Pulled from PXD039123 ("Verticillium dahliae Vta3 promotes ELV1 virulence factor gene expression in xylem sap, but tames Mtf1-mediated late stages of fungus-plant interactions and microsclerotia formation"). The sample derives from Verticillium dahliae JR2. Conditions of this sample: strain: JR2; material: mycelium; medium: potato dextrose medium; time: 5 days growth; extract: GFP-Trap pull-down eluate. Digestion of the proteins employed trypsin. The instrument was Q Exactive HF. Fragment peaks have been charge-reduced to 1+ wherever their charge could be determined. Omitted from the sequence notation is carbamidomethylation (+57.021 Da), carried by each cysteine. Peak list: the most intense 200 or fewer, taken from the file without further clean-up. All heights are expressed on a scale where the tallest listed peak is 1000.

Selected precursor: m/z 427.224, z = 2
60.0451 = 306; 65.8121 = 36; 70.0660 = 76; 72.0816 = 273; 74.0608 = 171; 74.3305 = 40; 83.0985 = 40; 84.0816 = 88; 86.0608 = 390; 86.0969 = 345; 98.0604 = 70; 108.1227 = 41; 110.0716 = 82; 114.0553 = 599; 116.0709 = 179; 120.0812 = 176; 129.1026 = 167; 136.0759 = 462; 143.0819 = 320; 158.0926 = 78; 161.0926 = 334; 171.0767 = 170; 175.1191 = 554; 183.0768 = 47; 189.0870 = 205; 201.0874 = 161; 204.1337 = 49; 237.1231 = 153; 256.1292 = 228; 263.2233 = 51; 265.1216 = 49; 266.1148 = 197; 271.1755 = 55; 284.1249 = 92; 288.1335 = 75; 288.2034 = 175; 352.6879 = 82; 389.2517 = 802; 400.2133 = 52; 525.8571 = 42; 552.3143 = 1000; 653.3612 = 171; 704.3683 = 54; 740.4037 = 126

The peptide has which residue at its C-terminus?
That is arginine (R).

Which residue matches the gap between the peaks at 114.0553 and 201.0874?
gap=87.0321; residue=serine (S); residue mass=87.0320

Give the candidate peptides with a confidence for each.
* [Acetyl]-ASTYTLR	99%

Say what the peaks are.
175.1191: y1; 288.2034: y2; 389.2517: y3; 552.3143: y4; 653.3612: y5; 114.0553: b1; 201.0874: b2; 158.0926: y1-NH3; 271.1755: y2-NH3; 183.0768: b2-H2O; 284.1249: b3-H2O; 86.0608: a1; 161.0926: internal ST-CO; 171.0767: internal ST-H2O; 189.0870: internal ST; 60.0451: immonium S; 74.0608: immonium T; 86.0969: immonium L/I; 136.0759: immonium Y